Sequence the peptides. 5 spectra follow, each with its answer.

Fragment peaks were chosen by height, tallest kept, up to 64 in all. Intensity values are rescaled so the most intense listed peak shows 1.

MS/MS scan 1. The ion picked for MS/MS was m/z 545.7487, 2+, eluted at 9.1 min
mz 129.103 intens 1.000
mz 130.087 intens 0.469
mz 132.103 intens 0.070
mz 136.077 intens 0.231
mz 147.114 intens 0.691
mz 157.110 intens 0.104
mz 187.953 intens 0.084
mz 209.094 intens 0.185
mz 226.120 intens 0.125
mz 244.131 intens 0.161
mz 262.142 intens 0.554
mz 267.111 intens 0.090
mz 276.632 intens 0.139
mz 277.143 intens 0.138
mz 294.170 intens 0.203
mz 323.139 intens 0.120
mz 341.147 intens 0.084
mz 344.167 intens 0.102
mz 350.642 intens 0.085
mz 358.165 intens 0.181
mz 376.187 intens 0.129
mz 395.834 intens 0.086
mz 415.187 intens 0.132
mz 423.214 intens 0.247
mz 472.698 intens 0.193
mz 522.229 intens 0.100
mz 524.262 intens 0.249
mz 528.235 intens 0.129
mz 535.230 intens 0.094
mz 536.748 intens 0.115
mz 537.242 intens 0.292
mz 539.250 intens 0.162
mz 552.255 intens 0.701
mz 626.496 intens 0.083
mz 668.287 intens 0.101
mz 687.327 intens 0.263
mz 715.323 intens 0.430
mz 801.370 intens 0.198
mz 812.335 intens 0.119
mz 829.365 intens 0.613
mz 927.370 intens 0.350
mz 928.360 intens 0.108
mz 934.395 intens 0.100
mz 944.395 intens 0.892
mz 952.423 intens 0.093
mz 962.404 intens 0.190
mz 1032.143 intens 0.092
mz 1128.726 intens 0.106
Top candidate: RHEEYNDK, probability 0.99
Peak assignments:
mz 129.103 intens 1.000 [y1-18]
mz 130.087 intens 0.469 [y1-17]
mz 132.103 intens 0.070 [?]
mz 136.077 intens 0.231 [Y immonium]
mz 147.114 intens 0.691 [y1]
mz 157.110 intens 0.104 [?]
mz 187.953 intens 0.084 [?]
mz 209.094 intens 0.185 [?]
mz 226.120 intens 0.125 [?]
mz 244.131 intens 0.161 [y2-18]
mz 262.142 intens 0.554 [y2]
mz 267.111 intens 0.090 [internal HE]
mz 276.632 intens 0.139 [b4^2+]
mz 277.143 intens 0.138 [b2-17]
mz 294.170 intens 0.203 [b2]
mz 323.139 intens 0.120 [?]
mz 341.147 intens 0.084 [?]
mz 344.167 intens 0.102 [?]
mz 350.642 intens 0.085 [?]
mz 358.165 intens 0.181 [b5^2+]
mz 376.187 intens 0.129 [y3]
mz 395.834 intens 0.086 [?]
mz 415.187 intens 0.132 [b6^2+]
mz 423.214 intens 0.247 [b3]
mz 472.698 intens 0.193 [b7^2+]
mz 522.229 intens 0.100 [y4-17]
mz 524.262 intens 0.249 [a4]
mz 528.235 intens 0.129 [?]
mz 535.230 intens 0.094 [b4-17]
mz 536.748 intens 0.115 [prec-18^2+]
mz 537.242 intens 0.292 [prec-17^2+]
mz 539.250 intens 0.162 [y4]
mz 552.255 intens 0.701 [b4]
mz 626.496 intens 0.083 [?]
mz 668.287 intens 0.101 [y5]
mz 687.327 intens 0.263 [a5]
mz 715.323 intens 0.430 [b5]
mz 801.370 intens 0.198 [a6]
mz 812.335 intens 0.119 [b6-17]
mz 829.365 intens 0.613 [b6]
mz 927.370 intens 0.350 [b7-17]
mz 928.360 intens 0.108 [?]
mz 934.395 intens 0.100 [y7]
mz 944.395 intens 0.892 [b7]
mz 952.423 intens 0.093 [?]
mz 962.404 intens 0.190 [?]
mz 1032.143 intens 0.092 [?]
mz 1128.726 intens 0.106 [?]

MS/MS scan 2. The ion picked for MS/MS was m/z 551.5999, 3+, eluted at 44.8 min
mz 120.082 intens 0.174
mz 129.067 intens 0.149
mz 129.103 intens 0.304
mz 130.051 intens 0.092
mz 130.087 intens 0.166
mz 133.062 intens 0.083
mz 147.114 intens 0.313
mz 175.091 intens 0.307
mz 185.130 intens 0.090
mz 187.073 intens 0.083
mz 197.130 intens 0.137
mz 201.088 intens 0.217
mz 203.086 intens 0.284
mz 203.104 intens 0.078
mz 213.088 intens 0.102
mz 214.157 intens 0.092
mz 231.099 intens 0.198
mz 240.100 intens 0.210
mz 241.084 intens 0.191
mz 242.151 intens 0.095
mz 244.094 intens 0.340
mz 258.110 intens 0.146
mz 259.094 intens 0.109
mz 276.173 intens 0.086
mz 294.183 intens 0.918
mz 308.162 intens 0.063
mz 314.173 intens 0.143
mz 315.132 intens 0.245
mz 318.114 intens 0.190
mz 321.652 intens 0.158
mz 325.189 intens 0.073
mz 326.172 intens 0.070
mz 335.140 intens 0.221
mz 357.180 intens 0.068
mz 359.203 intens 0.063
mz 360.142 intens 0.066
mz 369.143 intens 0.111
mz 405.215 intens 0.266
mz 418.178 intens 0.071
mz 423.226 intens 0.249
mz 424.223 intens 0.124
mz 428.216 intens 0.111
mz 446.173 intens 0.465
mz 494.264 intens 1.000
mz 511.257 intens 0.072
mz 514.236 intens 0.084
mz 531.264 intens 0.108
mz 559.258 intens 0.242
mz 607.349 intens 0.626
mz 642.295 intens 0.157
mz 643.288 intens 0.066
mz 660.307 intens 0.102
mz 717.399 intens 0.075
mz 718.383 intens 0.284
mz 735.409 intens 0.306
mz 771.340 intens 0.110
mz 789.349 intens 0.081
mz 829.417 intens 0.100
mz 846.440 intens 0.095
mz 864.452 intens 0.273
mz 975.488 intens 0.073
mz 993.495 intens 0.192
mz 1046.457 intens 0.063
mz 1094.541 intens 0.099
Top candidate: MADQLTEEQIAEFK, probability 0.99
Peak assignments:
mz 120.082 intens 0.174 [F immonium]
mz 129.067 intens 0.149 [?]
mz 129.103 intens 0.304 [y1-18]
mz 130.051 intens 0.092 [?]
mz 130.087 intens 0.166 [y1-17]
mz 133.062 intens 0.083 [?]
mz 147.114 intens 0.313 [y1]
mz 175.091 intens 0.307 [a2]
mz 185.130 intens 0.090 [internal IA]
mz 187.073 intens 0.083 [internal AD]
mz 197.130 intens 0.137 [?]
mz 201.088 intens 0.217 [internal AE]
mz 203.086 intens 0.284 [b2]
mz 203.104 intens 0.078 [internal TE-28]
mz 213.088 intens 0.102 [internal TE-18]
mz 214.157 intens 0.092 [internal QL-28]
mz 231.099 intens 0.198 [internal TE]
mz 240.100 intens 0.210 [internal EQ-18]
mz 241.084 intens 0.191 [internal EE-18]
mz 242.151 intens 0.095 [internal QL]
mz 244.094 intens 0.340 [internal DQ]
mz 258.110 intens 0.146 [internal EQ]
mz 259.094 intens 0.109 [internal EE]
mz 276.173 intens 0.086 [y2-18]
mz 294.183 intens 0.918 [y2]
mz 308.162 intens 0.063 [?]
mz 314.173 intens 0.143 [internal IAE]
mz 315.132 intens 0.245 [internal ADQ]
mz 318.114 intens 0.190 [b3]
mz 321.652 intens 0.158 [?]
mz 325.189 intens 0.073 [?]
mz 326.172 intens 0.070 [?]
mz 335.140 intens 0.221 [?]
mz 357.180 intens 0.068 [internal DQL]
mz 359.203 intens 0.063 [y6-18^2+]
mz 360.142 intens 0.066 [internal TEE]
mz 369.143 intens 0.111 [?]
mz 405.215 intens 0.266 [y3-18]
mz 418.178 intens 0.071 [a4]
mz 423.226 intens 0.249 [y3]
mz 424.223 intens 0.124 [?]
mz 428.216 intens 0.111 [internal ADQL]
mz 446.173 intens 0.465 [b4]
mz 494.264 intens 1.000 [y4]
mz 511.257 intens 0.072 [?]
mz 514.236 intens 0.084 [?]
mz 531.264 intens 0.108 [a5]
mz 559.258 intens 0.242 [b5]
mz 607.349 intens 0.626 [y5]
mz 642.295 intens 0.157 [b6-18]
mz 643.288 intens 0.066 [?]
mz 660.307 intens 0.102 [b6]
mz 717.399 intens 0.075 [y6-18]
mz 718.383 intens 0.284 [y6-17]
mz 735.409 intens 0.306 [y6]
mz 771.340 intens 0.110 [b7-18]
mz 789.349 intens 0.081 [b7]
mz 829.417 intens 0.100 [?]
mz 846.440 intens 0.095 [y7-18]
mz 864.452 intens 0.273 [y7]
mz 975.488 intens 0.073 [y8-18]
mz 993.495 intens 0.192 [y8]
mz 1046.457 intens 0.063 [b9]
mz 1094.541 intens 0.099 [y9]

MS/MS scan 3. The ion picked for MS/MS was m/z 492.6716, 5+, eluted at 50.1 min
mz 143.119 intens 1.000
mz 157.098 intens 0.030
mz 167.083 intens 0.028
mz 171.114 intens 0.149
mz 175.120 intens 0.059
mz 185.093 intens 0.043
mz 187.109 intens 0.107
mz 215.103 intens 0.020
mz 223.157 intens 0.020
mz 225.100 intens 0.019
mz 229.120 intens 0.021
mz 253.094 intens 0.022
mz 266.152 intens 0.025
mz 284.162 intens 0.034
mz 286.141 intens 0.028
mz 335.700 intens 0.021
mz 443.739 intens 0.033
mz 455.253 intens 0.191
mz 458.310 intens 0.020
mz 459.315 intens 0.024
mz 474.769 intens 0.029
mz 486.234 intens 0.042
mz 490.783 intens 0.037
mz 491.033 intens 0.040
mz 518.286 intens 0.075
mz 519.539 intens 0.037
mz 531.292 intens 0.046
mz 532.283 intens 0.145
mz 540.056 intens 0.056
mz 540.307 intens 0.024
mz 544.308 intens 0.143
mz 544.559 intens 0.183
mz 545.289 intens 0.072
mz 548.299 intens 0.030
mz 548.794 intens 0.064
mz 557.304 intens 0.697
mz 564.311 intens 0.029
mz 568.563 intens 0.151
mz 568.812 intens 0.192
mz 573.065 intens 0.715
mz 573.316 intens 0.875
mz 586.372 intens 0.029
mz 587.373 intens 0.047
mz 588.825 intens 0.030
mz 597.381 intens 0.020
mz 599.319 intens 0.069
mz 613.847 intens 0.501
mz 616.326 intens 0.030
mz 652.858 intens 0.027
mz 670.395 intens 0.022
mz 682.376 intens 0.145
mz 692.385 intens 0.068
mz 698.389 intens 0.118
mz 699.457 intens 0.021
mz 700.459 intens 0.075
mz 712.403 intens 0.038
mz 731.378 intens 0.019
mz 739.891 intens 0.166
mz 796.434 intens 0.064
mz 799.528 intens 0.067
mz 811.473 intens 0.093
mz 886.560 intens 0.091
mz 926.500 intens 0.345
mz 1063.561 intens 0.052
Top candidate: GLDVDRLVIDHIQVNRAPC[Carbamidomethyl]LR, probability 0.99
Peak assignments:
mz 143.119 intens 1.000 [a2]
mz 157.098 intens 0.030 [?]
mz 167.083 intens 0.028 [?]
mz 171.114 intens 0.149 [b2]
mz 175.120 intens 0.059 [y1]
mz 185.093 intens 0.043 [?]
mz 187.109 intens 0.107 [internal DV-28]
mz 215.103 intens 0.020 [internal DV]
mz 223.157 intens 0.020 [?]
mz 225.100 intens 0.019 [internal DH-28]
mz 229.120 intens 0.021 [internal LD]
mz 253.094 intens 0.022 [internal DH]
mz 266.152 intens 0.025 [?]
mz 284.162 intens 0.034 [?]
mz 286.141 intens 0.028 [b3]
mz 335.700 intens 0.021 [?]
mz 443.739 intens 0.033 [y7^2+]
mz 455.253 intens 0.191 [y11^3+]
mz 458.310 intens 0.020 [?]
mz 459.315 intens 0.024 [?]
mz 474.769 intens 0.029 [?]
mz 486.234 intens 0.042 [internal DVDR]
mz 490.783 intens 0.037 [?]
mz 491.033 intens 0.040 [?]
mz 518.286 intens 0.075 [?]
mz 519.539 intens 0.037 [?]
mz 531.292 intens 0.046 [y13^3+]
mz 532.283 intens 0.145 [?]
mz 540.056 intens 0.056 [?]
mz 540.307 intens 0.024 [?]
mz 544.308 intens 0.143 [?]
mz 544.559 intens 0.183 [?]
mz 545.289 intens 0.072 [y4]
mz 548.299 intens 0.030 [?]
mz 548.794 intens 0.064 [y9-17^2+]
mz 557.304 intens 0.697 [y9^2+]
mz 564.311 intens 0.029 [y14^3+]
mz 568.563 intens 0.151 [?]
mz 568.812 intens 0.192 [?]
mz 573.065 intens 0.715 [?]
mz 573.316 intens 0.875 [?]
mz 586.372 intens 0.029 [?]
mz 587.373 intens 0.047 [?]
mz 588.825 intens 0.030 [?]
mz 597.381 intens 0.020 [?]
mz 599.319 intens 0.069 [?]
mz 613.847 intens 0.501 [y10^2+]
mz 616.326 intens 0.030 [y5]
mz 652.858 intens 0.027 [?]
mz 670.395 intens 0.022 [?]
mz 682.376 intens 0.145 [y11^2+]
mz 692.385 intens 0.068 [y17^3+]
mz 698.389 intens 0.118 [?]
mz 699.457 intens 0.021 [?]
mz 700.459 intens 0.075 [?]
mz 712.403 intens 0.038 [?]
mz 731.378 intens 0.019 [y12-17^2+]
mz 739.891 intens 0.166 [y12^2+]
mz 796.434 intens 0.064 [y13^2+]
mz 799.528 intens 0.067 [?]
mz 811.473 intens 0.093 [?]
mz 886.560 intens 0.091 [?]
mz 926.500 intens 0.345 [?]
mz 1063.561 intens 0.052 [?]

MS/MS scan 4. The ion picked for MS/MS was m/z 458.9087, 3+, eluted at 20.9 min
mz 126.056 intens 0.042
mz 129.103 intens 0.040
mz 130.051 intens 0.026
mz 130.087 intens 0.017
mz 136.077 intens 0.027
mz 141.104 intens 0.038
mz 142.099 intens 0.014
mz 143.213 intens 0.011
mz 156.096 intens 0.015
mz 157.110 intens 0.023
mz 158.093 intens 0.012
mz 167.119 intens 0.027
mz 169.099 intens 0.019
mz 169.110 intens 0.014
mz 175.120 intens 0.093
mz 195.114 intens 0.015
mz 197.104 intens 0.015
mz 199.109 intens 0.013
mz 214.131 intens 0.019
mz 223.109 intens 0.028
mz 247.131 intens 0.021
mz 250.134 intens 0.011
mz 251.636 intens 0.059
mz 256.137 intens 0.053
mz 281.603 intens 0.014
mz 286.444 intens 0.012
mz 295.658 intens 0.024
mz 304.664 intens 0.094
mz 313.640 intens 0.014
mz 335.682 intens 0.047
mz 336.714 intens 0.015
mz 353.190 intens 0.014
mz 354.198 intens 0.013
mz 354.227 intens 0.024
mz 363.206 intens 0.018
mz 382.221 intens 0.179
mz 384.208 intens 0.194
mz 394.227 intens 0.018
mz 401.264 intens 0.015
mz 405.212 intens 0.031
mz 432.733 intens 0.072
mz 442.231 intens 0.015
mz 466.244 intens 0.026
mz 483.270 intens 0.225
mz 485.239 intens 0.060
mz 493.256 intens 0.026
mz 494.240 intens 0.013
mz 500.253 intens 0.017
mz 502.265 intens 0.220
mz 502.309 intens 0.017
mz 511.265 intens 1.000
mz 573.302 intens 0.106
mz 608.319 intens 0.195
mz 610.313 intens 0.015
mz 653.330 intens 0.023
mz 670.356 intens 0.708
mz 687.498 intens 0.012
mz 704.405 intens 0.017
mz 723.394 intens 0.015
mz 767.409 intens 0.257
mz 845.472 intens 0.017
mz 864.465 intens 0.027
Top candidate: RGPAEPPPAPTER, probability 0.99
Peak assignments:
mz 126.056 intens 0.042 [?]
mz 129.103 intens 0.040 [?]
mz 130.051 intens 0.026 [?]
mz 130.087 intens 0.017 [?]
mz 136.077 intens 0.027 [?]
mz 141.104 intens 0.038 [internal PA-28]
mz 142.099 intens 0.014 [?]
mz 143.213 intens 0.011 [?]
mz 156.096 intens 0.015 [b3^2+]
mz 157.110 intens 0.023 [y1-18]
mz 158.093 intens 0.012 [y1-17]
mz 167.119 intens 0.027 [internal PP-28]
mz 169.099 intens 0.019 [internal PA]
mz 169.110 intens 0.014 [?]
mz 175.120 intens 0.093 [y1]
mz 195.114 intens 0.015 [internal PP]
mz 197.104 intens 0.015 [b2-17]
mz 199.109 intens 0.013 [internal PT]
mz 214.131 intens 0.019 [b2]
mz 223.109 intens 0.028 [?]
mz 247.131 intens 0.021 [b5-18^2+]
mz 250.134 intens 0.011 [?]
mz 251.636 intens 0.059 [y4^2+]
mz 256.137 intens 0.053 [b5^2+]
mz 281.603 intens 0.014 [?]
mz 286.444 intens 0.012 [?]
mz 295.658 intens 0.024 [b6-18^2+]
mz 304.664 intens 0.094 [b6^2+]
mz 313.640 intens 0.014 [?]
mz 335.682 intens 0.047 [y6^2+]
mz 336.714 intens 0.015 [?]
mz 353.190 intens 0.014 [b7^2+]
mz 354.198 intens 0.013 [?]
mz 354.227 intens 0.024 [a4]
mz 363.206 intens 0.018 [internal PPPA]
mz 382.221 intens 0.179 [b4]
mz 384.208 intens 0.194 [y7^2+]
mz 394.227 intens 0.018 [?]
mz 401.264 intens 0.015 [?]
mz 405.212 intens 0.031 [y3]
mz 432.733 intens 0.072 [y8^2+]
mz 442.231 intens 0.015 [?]
mz 466.244 intens 0.026 [?]
mz 483.270 intens 0.225 [a5]
mz 485.239 intens 0.060 [y4-17]
mz 493.256 intens 0.026 [b5-18]
mz 494.240 intens 0.013 [b5-17]
mz 500.253 intens 0.017 [?]
mz 502.265 intens 0.220 [y4]
mz 502.309 intens 0.017 [?]
mz 511.265 intens 1.000 [b5]
mz 573.302 intens 0.106 [y5]
mz 608.319 intens 0.195 [b6]
mz 610.313 intens 0.015 [?]
mz 653.330 intens 0.023 [y6-17]
mz 670.356 intens 0.708 [y6]
mz 687.498 intens 0.012 [?]
mz 704.405 intens 0.017 [?]
mz 723.394 intens 0.015 [?]
mz 767.409 intens 0.257 [y7]
mz 845.472 intens 0.017 [?]
mz 864.465 intens 0.027 [y8]

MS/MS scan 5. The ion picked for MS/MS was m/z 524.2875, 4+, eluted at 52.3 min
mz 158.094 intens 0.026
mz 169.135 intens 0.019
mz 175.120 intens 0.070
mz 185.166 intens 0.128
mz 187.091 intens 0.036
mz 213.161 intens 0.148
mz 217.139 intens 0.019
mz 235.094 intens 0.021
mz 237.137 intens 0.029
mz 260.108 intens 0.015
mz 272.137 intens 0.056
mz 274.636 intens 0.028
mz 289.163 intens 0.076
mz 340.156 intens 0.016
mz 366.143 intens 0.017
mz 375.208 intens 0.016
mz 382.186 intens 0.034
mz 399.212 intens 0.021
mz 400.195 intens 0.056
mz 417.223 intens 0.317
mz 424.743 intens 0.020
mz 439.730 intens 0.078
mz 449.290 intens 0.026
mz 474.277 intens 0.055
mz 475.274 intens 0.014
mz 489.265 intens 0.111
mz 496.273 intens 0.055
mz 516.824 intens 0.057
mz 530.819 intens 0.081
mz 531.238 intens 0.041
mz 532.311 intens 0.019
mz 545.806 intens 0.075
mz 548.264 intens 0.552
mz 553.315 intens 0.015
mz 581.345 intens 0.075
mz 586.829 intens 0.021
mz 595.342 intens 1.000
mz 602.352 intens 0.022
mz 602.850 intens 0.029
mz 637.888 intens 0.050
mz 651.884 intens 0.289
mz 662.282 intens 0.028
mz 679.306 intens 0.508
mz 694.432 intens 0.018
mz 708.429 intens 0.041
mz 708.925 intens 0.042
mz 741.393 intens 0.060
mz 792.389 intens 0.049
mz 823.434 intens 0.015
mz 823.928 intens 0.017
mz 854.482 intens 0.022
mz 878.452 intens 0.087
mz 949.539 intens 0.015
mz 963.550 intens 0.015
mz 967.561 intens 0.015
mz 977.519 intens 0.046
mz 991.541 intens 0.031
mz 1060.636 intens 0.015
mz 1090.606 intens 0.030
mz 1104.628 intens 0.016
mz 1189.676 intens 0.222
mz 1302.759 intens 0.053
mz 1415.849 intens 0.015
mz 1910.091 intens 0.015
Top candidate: VLVHNVRELEILMMQNR, probability 0.99
Peak assignments:
mz 158.094 intens 0.026 [y1-17]
mz 169.135 intens 0.019 [?]
mz 175.120 intens 0.070 [y1]
mz 185.166 intens 0.128 [a2]
mz 187.091 intens 0.036 [?]
mz 213.161 intens 0.148 [b2]
mz 217.139 intens 0.019 [?]
mz 235.094 intens 0.021 [?]
mz 237.137 intens 0.029 [internal VH]
mz 260.108 intens 0.015 [internal MQ]
mz 272.137 intens 0.056 [y2-17]
mz 274.636 intens 0.028 [y4^2+]
mz 289.163 intens 0.076 [y2]
mz 340.156 intens 0.016 [y5^2+]
mz 366.143 intens 0.017 [?]
mz 375.208 intens 0.016 [?]
mz 382.186 intens 0.034 [?]
mz 399.212 intens 0.021 [y3-18]
mz 400.195 intens 0.056 [y3-17]
mz 417.223 intens 0.317 [y3]
mz 424.743 intens 0.020 [?]
mz 439.730 intens 0.078 [?]
mz 449.290 intens 0.026 [b4]
mz 474.277 intens 0.055 [b8^2+]
mz 475.274 intens 0.014 [?]
mz 489.265 intens 0.111 [?]
mz 496.273 intens 0.055 [?]
mz 516.824 intens 0.057 [?]
mz 530.819 intens 0.081 [b9^2+]
mz 531.238 intens 0.041 [y4-17]
mz 532.311 intens 0.019 [?]
mz 545.806 intens 0.075 [?]
mz 548.264 intens 0.552 [y4]
mz 553.315 intens 0.015 [?]
mz 581.345 intens 0.075 [?]
mz 586.829 intens 0.021 [b10-17^2+]
mz 595.342 intens 1.000 [b10^2+]
mz 602.352 intens 0.022 [?]
mz 602.850 intens 0.029 [?]
mz 637.888 intens 0.050 [?]
mz 651.884 intens 0.289 [b11^2+]
mz 662.282 intens 0.028 [y5-17]
mz 679.306 intens 0.508 [y5]
mz 694.432 intens 0.018 [?]
mz 708.429 intens 0.041 [b12^2+]
mz 708.925 intens 0.042 [b12^2+ isotope]
mz 741.393 intens 0.060 [?]
mz 792.389 intens 0.049 [y6]
mz 823.434 intens 0.015 [y13^2+]
mz 823.928 intens 0.017 [?]
mz 854.482 intens 0.022 [?]
mz 878.452 intens 0.087 [?]
mz 949.539 intens 0.015 [?]
mz 963.550 intens 0.015 [?]
mz 967.561 intens 0.015 [?]
mz 977.519 intens 0.046 [?]
mz 991.541 intens 0.031 [?]
mz 1060.636 intens 0.015 [b9]
mz 1090.606 intens 0.030 [?]
mz 1104.628 intens 0.016 [?]
mz 1189.676 intens 0.222 [b10]
mz 1302.759 intens 0.053 [b11]
mz 1415.849 intens 0.015 [b12]
mz 1910.091 intens 0.015 [?]

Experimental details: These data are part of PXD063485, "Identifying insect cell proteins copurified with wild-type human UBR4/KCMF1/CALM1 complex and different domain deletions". Species sampled: Trichoplusia ni. Complexes overexpressed in High Five cells, purified by HisTrap and size-exclusion chromatography; in-solution urea denaturation, DTT/IAA, digestion with trypsin, LysC or AspN (semi-specific N-terminal search); Orbitrap Exploris 480. Sample conditions: strain: High Five cells; material: purified recombinant human UBR4/KCMF1/CALM1 complex with copurified insect proteins; extract: HisTrap affinity and size-exclusion purification. The sample was digested using trypsin. Tandem mass spectra were obtained on Orbitrap Exploris 480 by means of HCD fragmentation.